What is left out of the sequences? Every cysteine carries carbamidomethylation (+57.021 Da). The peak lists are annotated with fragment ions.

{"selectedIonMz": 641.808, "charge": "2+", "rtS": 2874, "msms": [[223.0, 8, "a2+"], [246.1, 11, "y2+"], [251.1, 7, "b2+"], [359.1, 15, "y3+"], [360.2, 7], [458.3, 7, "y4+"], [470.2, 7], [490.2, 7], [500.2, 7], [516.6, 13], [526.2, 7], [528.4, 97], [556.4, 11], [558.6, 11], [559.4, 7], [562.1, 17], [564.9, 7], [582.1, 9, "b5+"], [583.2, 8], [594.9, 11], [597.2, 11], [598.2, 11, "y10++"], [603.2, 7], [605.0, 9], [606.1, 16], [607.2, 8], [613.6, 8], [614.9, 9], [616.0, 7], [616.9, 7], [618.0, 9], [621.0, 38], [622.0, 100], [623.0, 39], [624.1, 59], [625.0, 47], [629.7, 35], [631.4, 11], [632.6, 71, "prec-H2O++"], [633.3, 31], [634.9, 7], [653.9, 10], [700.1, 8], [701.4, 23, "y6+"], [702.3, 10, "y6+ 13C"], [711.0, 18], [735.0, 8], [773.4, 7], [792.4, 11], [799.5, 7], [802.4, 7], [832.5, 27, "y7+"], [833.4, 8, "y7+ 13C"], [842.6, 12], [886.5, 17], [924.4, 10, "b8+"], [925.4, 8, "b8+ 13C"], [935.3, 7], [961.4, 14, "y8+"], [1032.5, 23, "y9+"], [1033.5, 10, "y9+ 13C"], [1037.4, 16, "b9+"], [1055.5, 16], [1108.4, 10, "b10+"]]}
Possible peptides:
* SYAEMENVIAR (99%)
Molecular formula: C54H87N15O19S; Calculated mass: 1281.6023 Da; Intensity explained: 27%; Backbone bonds with an ion: 9 of 10; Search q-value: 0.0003; Measured neutral mass: 1281.601 Da; Order taken from the database: E6-N7

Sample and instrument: Digestion of the proteins employed trypsin. The experiment used CID for fragmentation. Expect fragment mass errors of up to 0.5 m/z.